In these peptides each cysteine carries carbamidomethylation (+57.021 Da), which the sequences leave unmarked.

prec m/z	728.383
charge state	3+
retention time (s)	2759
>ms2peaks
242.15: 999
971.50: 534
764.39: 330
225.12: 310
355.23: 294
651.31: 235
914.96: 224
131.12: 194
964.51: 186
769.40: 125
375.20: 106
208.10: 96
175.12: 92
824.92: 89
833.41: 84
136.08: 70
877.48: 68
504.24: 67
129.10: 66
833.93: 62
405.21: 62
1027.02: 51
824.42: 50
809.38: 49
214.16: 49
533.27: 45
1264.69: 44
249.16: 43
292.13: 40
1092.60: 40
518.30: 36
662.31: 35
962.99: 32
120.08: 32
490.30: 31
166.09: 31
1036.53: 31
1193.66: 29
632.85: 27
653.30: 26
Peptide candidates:
1. IQLYQGTDATKSIIFEAER (99%)
PTMs: none
Molecular formula: C97H155N25O32
Monoisotopic mass: 2182.1270 Da
Bonds covered: 14 of 18
Protein's organism: Homo sapiens
Observed mass: 2182.127 Da
Order not shown by the fragments: I1-Q2, G6-D8, A17-E18
Identified fragments:
* 120.08 = imm F
* 136.08 = imm Y
* 175.12 = y1
* 214.16 = a2
* 225.12 = b2-NH3
* 242.15 = b2
* 292.13 = int. YQ
* 355.23 = b3
* 375.20 = y3
* 405.21 = int. QLY
* 490.30 = a4
* 504.24 = y4
* 518.30 = b4
* 632.85 = y11++
* 651.31 = y5
* 764.39 = y6
* 769.40 = y14++
* 824.42 = y15-H2O++
* 824.92 = y15-NH3++
* 877.48 = y7
* 914.96 = y16++
* 962.99 = y17-NH3++
* 964.51 = y8
* 971.50 = y17++
* 1027.02 = y18-NH3++
* 1092.60 = y9
* 1193.66 = y10
* 1264.69 = y11

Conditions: Organism of origin: Homo sapiens. Digestion enzyme: trypsin. Fragmentation: HCD.